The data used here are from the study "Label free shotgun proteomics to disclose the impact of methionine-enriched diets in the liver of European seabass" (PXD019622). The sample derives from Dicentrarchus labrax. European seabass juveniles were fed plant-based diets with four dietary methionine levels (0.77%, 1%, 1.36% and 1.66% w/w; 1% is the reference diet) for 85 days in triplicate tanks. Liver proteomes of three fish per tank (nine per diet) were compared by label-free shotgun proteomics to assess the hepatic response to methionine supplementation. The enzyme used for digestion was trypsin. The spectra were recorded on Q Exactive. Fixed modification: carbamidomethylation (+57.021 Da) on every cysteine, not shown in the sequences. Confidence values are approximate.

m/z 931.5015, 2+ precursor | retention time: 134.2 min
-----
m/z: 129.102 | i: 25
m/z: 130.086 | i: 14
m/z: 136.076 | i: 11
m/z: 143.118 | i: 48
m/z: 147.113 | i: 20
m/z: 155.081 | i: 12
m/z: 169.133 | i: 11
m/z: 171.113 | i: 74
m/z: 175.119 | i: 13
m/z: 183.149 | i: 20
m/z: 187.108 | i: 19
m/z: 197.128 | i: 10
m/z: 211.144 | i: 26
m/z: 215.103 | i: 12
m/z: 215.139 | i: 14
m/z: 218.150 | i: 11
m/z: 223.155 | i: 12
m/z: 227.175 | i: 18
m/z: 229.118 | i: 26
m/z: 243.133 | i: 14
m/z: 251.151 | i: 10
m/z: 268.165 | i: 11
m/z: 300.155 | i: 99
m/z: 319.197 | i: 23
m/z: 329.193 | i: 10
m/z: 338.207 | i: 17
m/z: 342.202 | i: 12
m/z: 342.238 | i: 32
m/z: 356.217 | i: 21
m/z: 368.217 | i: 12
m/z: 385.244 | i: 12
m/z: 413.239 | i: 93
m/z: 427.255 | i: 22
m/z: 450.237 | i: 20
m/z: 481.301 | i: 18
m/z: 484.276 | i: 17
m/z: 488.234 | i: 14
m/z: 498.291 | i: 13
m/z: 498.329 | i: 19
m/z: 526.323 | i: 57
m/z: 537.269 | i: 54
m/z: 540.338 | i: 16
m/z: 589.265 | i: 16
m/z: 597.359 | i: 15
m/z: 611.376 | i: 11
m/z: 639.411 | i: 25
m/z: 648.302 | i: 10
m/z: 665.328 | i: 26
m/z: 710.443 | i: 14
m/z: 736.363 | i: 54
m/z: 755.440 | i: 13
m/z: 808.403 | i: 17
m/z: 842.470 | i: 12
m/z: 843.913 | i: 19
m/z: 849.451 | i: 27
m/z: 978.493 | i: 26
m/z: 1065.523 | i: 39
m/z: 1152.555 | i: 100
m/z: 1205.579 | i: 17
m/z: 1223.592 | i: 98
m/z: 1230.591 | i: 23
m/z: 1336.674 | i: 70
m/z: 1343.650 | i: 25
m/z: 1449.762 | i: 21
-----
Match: AVELLLASSEIAQSMTAK
Confidence: 99%
Explained intensity: 72%; Cleavages seen: 16 of 17; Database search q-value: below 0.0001; Species: Dicentrarchus labrax; Neutral mass: 1860.988 Da; Order not shown by the fragments: A1-V2
Annotated peaks:
ion	m/z
y1+	147.113
y2+	218.150
y3+	319.197
y4+	450.237
y5+	537.269
y6+	665.328
y7+	736.363
y8+	849.451
y9+	978.493
y10+	1065.523
y11+	1152.555
y12+	1223.592
y13+	1336.674
y14+	1449.762
b2+	171.113
b3+	300.155
b4+	413.239
b5+	526.323
b6+	639.411
b7+	710.443
y1-H2O+	129.102
y1-NH3+	130.086
y6-NH3+	648.302
y12-H2O+	1205.579
a2+	143.118
a4+	385.244
a5+	498.329
internal-EL-CO	215.139
internal-LL	227.175
internal-VE	229.118
internal-EL	243.133
internal-ELL-H2O	338.207
internal-VEL	342.202
internal-ELL	356.217